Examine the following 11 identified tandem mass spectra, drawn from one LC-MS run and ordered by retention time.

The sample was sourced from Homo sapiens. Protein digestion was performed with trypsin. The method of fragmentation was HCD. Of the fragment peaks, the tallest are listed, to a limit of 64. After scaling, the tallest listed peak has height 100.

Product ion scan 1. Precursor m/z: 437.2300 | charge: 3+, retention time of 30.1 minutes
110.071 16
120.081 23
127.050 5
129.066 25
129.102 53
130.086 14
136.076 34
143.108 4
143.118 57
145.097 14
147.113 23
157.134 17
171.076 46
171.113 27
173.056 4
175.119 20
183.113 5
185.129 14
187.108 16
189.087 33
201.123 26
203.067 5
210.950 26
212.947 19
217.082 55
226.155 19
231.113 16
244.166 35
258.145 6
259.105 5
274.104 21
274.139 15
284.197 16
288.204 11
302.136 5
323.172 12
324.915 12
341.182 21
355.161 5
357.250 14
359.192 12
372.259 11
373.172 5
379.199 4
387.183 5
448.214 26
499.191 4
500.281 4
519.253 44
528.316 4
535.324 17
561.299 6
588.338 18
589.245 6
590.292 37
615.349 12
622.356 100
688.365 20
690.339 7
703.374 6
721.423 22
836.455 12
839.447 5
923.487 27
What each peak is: y(1)-H2O 129.102, y(1)-NH3 130.086, imm Y 136.076, y(1) 147.113, a(2) 189.087, b(2) 217.082, y(2)-H2O 226.155, y(2) 244.166, int(GIS) 258.145, b(3) 274.104, int(SN[Deamidated]V) 302.136, a(4) 359.192, y(3) 372.259, int(DGIS) 373.172, int(SYK) 379.199, b(4) 387.183, y(4) 535.324, b(6) 589.245, y(5) 622.356, y(6) 721.423, y(7) 836.455, y(8) 923.487
Interpretation: TDGISN[Deamidated]VSYKPK 90%
Modifications: deamidation on N6
Calculated mass: 1308.6561 Da
Explained intensity: 43%
Backbone bonds with an ion: 10 of 11
From protein: Dynein axonemal intermediate chain 7 (DNAI7, Q6TDU7)
Measured neutral mass: 1308.668 Da

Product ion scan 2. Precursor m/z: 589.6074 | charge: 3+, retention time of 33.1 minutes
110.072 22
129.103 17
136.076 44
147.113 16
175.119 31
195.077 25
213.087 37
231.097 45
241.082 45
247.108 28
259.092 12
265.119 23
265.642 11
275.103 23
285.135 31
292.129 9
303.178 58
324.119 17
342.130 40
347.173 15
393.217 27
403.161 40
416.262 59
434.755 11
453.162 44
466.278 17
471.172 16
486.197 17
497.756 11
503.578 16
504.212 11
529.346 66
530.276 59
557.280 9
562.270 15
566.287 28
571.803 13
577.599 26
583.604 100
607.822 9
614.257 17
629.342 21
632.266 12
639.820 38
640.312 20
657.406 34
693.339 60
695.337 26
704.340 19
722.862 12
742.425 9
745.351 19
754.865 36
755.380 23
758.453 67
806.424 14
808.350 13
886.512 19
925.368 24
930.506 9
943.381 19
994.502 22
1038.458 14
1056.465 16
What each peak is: imm H 110.072, y(1)-H2O 129.103, imm Y 136.076, y(1) 147.113, a(2) 231.097, b(2)-H2O 241.082, b(2) 259.092, y(4) 2+ 265.642, int(FH) 285.135, b(3)-H2O 342.130, y(5) 2+ 347.173, y(3) 393.217, y(4)-CH4SO 466.278, b(4)-H2O 471.172, y(8) 2+ 497.756, y(12) 3+ 503.578, y(4) 530.276, y(9)-H2O 2+ 557.280, y(9) 2+ 566.287, precursor-H2O 3+ 583.604, y(10)-CH4SO 2+ 607.822, y(5)-CH4SO 629.342, y(10) 2+ 639.820, y(5) 693.339, y(11)-H2O 2+ 695.337, y(11) 2+ 704.340, y(12)-CH4SO 2+ 722.862, y(6)-CH4SO 742.425, y(12) 2+ 754.865, y(6) 806.424, y(8)-CH4SO 930.506, b(8)-H2O 943.381, y(8) 994.502, b(9)-H2O 1056.465
Interpretation: EETEFHSTLYHM[Oxidation]VK 99%
Modifications: oxidation on M12
Calculated mass: 1765.7981 Da
Explained intensity: 52%
Backbone bonds with an ion: 10 of 13
From protein: Dynein axonemal intermediate chain 7 (DNAI7, Q6TDU7)
Measured neutral mass: 1765.800 Da

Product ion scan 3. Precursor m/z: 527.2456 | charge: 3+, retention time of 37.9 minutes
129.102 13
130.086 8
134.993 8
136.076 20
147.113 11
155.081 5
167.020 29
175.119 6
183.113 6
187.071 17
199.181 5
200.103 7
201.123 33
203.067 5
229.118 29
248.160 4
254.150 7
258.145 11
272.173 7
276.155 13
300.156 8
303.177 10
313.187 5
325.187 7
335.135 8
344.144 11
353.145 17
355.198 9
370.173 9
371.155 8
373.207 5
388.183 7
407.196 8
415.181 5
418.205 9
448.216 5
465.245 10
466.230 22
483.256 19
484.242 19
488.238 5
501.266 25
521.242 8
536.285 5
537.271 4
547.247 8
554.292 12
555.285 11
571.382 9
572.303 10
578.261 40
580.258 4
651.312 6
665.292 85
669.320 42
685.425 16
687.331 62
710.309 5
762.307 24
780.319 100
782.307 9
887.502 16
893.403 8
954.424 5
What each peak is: y(1)-H2O 129.102, y(1)-NH3 130.086, y(1) 147.113, int(AD) 187.071, b(2) 200.103, int(DL-CO) 201.123, int(DS) 203.067, int(DL) 229.118, y(2)-H2O 258.145, y(2) 276.155, int(LAD) 300.156, int(DLD) 344.144, b(4)-H2O 370.173, b(4)-NH3 371.155, int(ASTL) 373.207, b(4) 388.183, y(3) 407.196, int(ADLD) 415.181, b(5)-H2O 483.256, b(5)-NH3 484.242, b(5) 501.266, y(4) 521.242, b(6)-H2O 554.292, b(6) 572.303, y(5) 578.261, y(6) 665.292, b(7)-H2O 669.320, b(7) 687.331, y(7)-H2O 762.307, y(7) 780.319, y(8) 893.403
Interpretation: QASTLADLDSGNMEK 99%
Modifications: none
Calculated mass: 1578.7196 Da
Explained intensity: 68%
Backbone bonds with an ion: 12 of 14
From protein: Dynein axonemal intermediate chain 7 (DNAI7, Q6TDU7)
Measured neutral mass: 1578.715 Da

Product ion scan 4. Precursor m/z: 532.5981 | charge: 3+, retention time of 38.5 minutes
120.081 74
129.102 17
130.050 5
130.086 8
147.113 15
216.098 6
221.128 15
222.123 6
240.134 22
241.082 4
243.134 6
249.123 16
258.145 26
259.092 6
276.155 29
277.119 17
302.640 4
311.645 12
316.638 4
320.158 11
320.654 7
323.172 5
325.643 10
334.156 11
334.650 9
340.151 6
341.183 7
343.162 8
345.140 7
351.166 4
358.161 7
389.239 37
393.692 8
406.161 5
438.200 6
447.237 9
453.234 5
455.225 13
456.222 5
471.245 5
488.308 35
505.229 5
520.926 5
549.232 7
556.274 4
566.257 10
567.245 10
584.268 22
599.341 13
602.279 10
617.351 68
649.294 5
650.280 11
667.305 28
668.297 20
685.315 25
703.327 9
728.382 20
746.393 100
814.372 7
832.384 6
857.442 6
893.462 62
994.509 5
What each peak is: imm F 120.081, y(1)-H2O 129.102, y(1)-NH3 130.086, y(1) 147.113, int(TN) 216.098, int(TF-CO) 221.128, b(2)-H2O 240.134, int(EE-H2O) 241.082, int(IE) 243.134, int(TF) 249.123, b(2) 258.145, int(EE) 259.092, y(2) 276.155, int(FE) 277.119, int(EEV-H2O) 340.151, b(3)-H2O 341.183, b(6)-H2O 2+ 343.162, int(TNE) 345.140, int(EEV) 358.161, y(3) 389.239, int(FEE) 406.161, y(7) 2+ 447.237, b(4)-H2O 455.225, int(EEVI) 471.245, y(4) 488.308, int(FEEV) 505.229, b(5)-H2O 584.268, y(5)-H2O 599.341, b(5) 602.279, y(5) 617.351, b(6)-H2O 685.315, b(6) 703.327, y(6)-H2O 728.382, y(6) 746.393, b(7)-H2O 832.384, y(7) 893.462, y(8) 994.509
Interpretation: EKTNETFEEVIEK 99%
Modifications: none
Calculated mass: 1594.7726 Da
Explained intensity: 77%
Backbone bonds with an ion: 9 of 12
From protein: Dynein axonemal intermediate chain 7 (DNAI7, Q6TDU7)
Measured neutral mass: 1594.772 Da

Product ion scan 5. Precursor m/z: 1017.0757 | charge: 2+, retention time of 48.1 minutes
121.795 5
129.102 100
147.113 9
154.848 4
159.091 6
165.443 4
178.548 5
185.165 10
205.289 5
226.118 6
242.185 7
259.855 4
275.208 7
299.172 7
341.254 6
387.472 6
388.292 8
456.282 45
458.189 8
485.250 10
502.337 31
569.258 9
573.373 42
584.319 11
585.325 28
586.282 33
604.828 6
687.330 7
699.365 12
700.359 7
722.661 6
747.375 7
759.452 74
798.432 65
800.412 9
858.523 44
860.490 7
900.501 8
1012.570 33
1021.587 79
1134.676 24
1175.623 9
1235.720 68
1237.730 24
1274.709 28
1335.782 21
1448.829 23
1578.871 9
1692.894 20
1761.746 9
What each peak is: y(1)-H2O 129.102, y(1) 147.113, imm W 159.091, a(2) 185.165, int(IK) 242.185, y(2) 275.208, int(ANL) 299.172, b(3) 341.254, y(3) 388.292, b(4) 456.282, int(DENV) 458.189, int(WANL) 485.250, y(4) 502.337, y(5) 573.373, b(5) 585.325, b(6) 699.365, y(6) 759.452, b(7) 798.432, y(7) 858.523, b(9) 1012.570, y(8) 1021.587, y(9) 1134.676, b(10) 1175.623, y(10) 1235.720, b(11) 1274.709, y(12) 1448.829, y(14) 1692.894
Interpretation: VIKDENVTLYVWANLKK 99%
Modifications: none
Calculated mass: 2032.1357 Da
Explained intensity: 79%
Backbone bonds with an ion: 14 of 16
From protein: Dynein axonemal intermediate chain 7 (DNAI7, Q6TDU7)
Measured neutral mass: 2032.137 Da

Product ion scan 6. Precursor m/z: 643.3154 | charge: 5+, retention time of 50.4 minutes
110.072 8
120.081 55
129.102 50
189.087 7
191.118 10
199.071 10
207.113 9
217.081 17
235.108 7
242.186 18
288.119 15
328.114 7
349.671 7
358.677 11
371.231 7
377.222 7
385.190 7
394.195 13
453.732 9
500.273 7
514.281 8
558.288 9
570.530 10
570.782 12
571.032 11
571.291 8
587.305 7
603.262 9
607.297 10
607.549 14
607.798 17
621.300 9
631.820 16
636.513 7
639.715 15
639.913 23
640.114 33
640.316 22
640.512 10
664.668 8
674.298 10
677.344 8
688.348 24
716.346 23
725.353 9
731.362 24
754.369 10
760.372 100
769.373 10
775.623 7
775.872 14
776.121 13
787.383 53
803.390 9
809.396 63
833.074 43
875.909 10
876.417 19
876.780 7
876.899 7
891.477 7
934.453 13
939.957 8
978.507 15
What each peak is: imm H 110.072, imm F 120.081, y(1)-H2O 129.102, int(ST) 189.087, int(ES-H2O) 199.071, int(FS-CO) 207.113, int(ES) 217.081, int(FS) 235.108, b(2) 242.186, int(SEA) 288.119, b(6)-H2O 2+ 349.671, b(6) 2+ 358.677, b(3) 371.231, y(3) 377.222, b(7)-H2O 2+ 385.190, b(7) 2+ 394.195, b(4) 500.273, y(4) 514.281, y(9) 2+ 558.288, b(5) 587.305, y(10) 2+ 631.820, precursor-H2O 5+ 639.715, precursor-NH3 5+ 639.913, precursor-NH3 5+ isotope 640.114, precursor-NH3 5+ 2nd isotope 640.316, precursor-NH3 5+ 3rd isotope 640.512, y(16) 3+ 664.668, y(5) 677.344, y(17) 3+ 688.348, b(6) 716.346, y(18) 3+ 731.362, y(19) 3+ 760.372, b(7)-H2O 769.373, b(7) 787.383, y(20) 3+ 809.396, y(21) 3+ 833.074, y(14) 2+ 875.909, y(14) 2+ isotope 876.417, y(7) 891.477, b(8) 934.453, y(15) 2+ 939.957, y(8) 978.507
Interpretation: IKEESEAFSEALKEETEFHSTLYHMVK 99%
Modifications: none
Calculated mass: 3211.5383 Da
Explained intensity: 79%
Backbone bonds with an ion: 19 of 26
From protein: Dynein axonemal intermediate chain 7 (DNAI7, Q6TDU7)
Measured neutral mass: 3211.541 Da

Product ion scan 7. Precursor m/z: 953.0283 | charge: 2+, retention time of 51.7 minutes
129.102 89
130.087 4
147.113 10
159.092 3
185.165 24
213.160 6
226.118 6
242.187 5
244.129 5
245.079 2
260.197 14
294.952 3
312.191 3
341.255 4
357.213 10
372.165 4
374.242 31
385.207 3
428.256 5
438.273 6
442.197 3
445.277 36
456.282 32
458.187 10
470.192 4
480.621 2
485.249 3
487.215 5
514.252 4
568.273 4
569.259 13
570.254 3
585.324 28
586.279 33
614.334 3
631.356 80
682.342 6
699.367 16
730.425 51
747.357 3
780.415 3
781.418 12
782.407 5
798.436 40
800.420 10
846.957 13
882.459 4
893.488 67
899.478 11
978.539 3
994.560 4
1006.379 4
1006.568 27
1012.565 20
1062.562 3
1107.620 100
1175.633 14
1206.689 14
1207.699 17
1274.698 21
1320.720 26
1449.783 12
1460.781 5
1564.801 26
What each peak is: y(1)-H2O 129.102, y(1)-NH3 130.087, y(1) 147.113, imm W 159.092, a(2) 185.165, b(2) 213.160, y(2)-H2O 242.187, int(KD) 244.129, int(DE) 245.079, y(2) 260.197, b(3) 341.255, y(3)-NH3 357.213, int(WAN) 372.165, y(3) 374.242, b(4)-H2O 438.273, y(4) 445.277, b(4) 456.282, int(DENV) 458.187, int(WANL) 485.249, int(KDEN) 487.215, b(5) 585.324, y(5)-NH3 614.334, y(5) 631.356, b(6)-NH3 682.342, b(6) 699.367, y(6) 730.425, b(7) 798.436, y(14) 2+ 846.957, b(8)-NH3 882.459, y(7) 893.488, b(8) 899.478, b(9)-H2O 994.560, y(8) 1006.568, b(9) 1012.565, y(9) 1107.620, b(10) 1175.633, y(10) 1206.689, y(10) isotope 1207.699, b(11) 1274.698, y(11) 1320.720, y(12) 1449.783, b(12) 1460.781, y(13) 1564.801
Interpretation: VIKDENVTLYVWANLK 99%
Modifications: none
Calculated mass: 1904.0407 Da
Explained intensity: 87%
Backbone bonds with an ion: 14 of 15
From protein: Dynein axonemal intermediate chain 7 (DNAI7, Q6TDU7)
Measured neutral mass: 1904.042 Da

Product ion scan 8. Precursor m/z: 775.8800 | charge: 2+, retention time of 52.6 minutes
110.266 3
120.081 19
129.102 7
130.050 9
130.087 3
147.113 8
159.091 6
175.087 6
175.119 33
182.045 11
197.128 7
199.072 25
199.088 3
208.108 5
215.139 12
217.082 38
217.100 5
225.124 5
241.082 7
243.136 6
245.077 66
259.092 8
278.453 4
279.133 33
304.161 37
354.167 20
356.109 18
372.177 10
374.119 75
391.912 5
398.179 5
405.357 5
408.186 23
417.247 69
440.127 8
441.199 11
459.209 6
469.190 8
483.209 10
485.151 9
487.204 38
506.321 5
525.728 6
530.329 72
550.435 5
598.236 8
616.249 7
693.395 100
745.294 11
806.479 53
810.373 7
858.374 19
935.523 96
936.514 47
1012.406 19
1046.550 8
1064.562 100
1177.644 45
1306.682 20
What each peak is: y(1) 175.119, int(EL-CO) 215.139, a(2) 217.082, int(EL-H2O) 225.124, int(EE-H2O) 241.082, int(EL) 243.136, b(2) 245.077, int(EE) 259.092, y(2) 304.161, int(EEL-H2O) 354.167, b(3)-H2O 356.109, int(EEL) 372.177, b(3) 374.119, y(3) 417.247, a(4) 459.209, b(4)-H2O 469.190, b(4) 487.204, y(4) 530.329, b(5)-H2O 598.236, b(5) 616.249, y(5) 693.395, b(6) 745.294, y(6) 806.479, b(7) 858.374, y(7) 935.523, y(8)-H2O 1046.550, y(8) 1064.562, y(9) 1177.644, y(10) 1306.682
Interpretation: N[Deamidated]EELEELYLLER 99%
Modifications: deamidation on N1
Calculated mass: 1549.7512 Da
Explained intensity: 76%
Backbone bonds with an ion: 10 of 11
From protein: Dynein axonemal intermediate chain 7 (DNAI7, Q6TDU7)
Measured neutral mass: 1549.745 Da

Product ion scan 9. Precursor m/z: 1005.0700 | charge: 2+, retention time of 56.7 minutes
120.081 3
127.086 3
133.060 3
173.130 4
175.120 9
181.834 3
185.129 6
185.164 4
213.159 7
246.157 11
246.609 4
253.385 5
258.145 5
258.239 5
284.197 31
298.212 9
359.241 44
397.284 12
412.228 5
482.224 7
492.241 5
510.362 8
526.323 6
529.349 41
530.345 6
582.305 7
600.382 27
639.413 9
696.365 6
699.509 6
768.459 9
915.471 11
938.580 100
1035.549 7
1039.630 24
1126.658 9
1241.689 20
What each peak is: y(1) 175.120, int(LA) 185.129, a(2) 185.164, b(2) 213.159, y(2) 246.157, b(3) 284.197, int(LAL) 298.212, y(3) 359.241, b(4) 397.284, b(5) 510.362, y(5) 529.349, y(6) 600.382, b(6) 639.413, b(7) 768.459, y(9) 938.580, y(10) 1039.630, y(11) 1126.658, y(12) 1241.689
Interpretation: VLALLEEN[Deamidated]STPQLAGILAR 99%
Modifications: deamidation on N8
Calculated mass: 2008.1205 Da
Explained intensity: 79%
Backbone bonds with an ion: 14 of 18
From protein: Polyamine deacetylase HDAC10 (HDAC10, Q969S8)
Measured neutral mass: 2008.125 Da

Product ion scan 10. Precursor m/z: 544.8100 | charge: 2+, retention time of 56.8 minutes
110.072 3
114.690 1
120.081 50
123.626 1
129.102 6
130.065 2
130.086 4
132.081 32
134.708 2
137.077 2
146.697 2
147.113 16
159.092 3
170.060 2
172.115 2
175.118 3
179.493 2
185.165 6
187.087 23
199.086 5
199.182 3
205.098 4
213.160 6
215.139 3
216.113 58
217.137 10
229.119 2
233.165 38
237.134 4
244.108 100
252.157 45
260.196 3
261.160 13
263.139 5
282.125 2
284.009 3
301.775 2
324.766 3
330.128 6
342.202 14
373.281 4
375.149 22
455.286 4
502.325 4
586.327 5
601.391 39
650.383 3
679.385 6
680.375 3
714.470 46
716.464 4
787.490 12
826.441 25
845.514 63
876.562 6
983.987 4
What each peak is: y(1)-H2O 129.102, y(1)-NH3 130.086, y(1) 147.113, imm W 159.092, int(IV-CO) 185.165, int(IV) 213.160, a(2) 216.113, int(VE) 229.119, b(2) 244.108, y(2) 260.196, int(IVE) 342.202, y(3) 373.281, b(3) 375.149, int(IVEI) 455.286, y(4) 502.325, y(5) 601.391, y(6) 714.470, y(7) 845.514
Interpretation: GWMIVEILK 99%
Modifications: none
Calculated mass: 1087.6100 Da
Explained intensity: 54%
Backbone bonds with an ion: 7 of 8
From protein: Dynein axonemal intermediate chain 7 (DNAI7, Q6TDU7)
Measured neutral mass: 1087.605 Da

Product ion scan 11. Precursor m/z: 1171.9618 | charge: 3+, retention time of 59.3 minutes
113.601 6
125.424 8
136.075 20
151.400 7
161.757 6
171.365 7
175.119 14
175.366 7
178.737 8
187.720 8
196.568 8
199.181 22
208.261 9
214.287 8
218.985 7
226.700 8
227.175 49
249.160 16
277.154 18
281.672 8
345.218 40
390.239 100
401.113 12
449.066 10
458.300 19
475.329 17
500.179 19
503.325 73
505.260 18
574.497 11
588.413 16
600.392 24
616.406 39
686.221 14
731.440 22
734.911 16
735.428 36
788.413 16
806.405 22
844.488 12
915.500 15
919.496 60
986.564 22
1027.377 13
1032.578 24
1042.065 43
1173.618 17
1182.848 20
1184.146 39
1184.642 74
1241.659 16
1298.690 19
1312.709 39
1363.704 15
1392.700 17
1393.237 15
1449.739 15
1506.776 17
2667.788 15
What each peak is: imm Y 136.075, y(1) 175.119, a(2) 199.181, b(2) 227.175, int(LY-CO) 249.160, int(LY) 277.154, b(3) 390.239, a(4) 475.329, b(4) 503.325, a(5) 588.413, y(5) 600.392, b(5) 616.406, b(6) 731.440, y(15) 2+ 734.911, b(8) 919.496, b(9) 1032.578, y(22) 2+ 1042.065, y(25) 2+ 1184.146, y(25) 2+ isotope 1184.642, y(26) 2+ 1241.659, y(28) 2+ 1363.704, y(30) 2+ 1449.739
Interpretation: LLYLLDGMLDGQVNSGIAATPASAAAATLDVAVRR 90%
Modifications: none
Calculated mass: 3512.8661 Da
Explained intensity: 57%
Backbone bonds with an ion: 13 of 34
From protein: Polyamine deacetylase HDAC10 (HDAC10, Q969S8)
Measured neutral mass: 3512.864 Da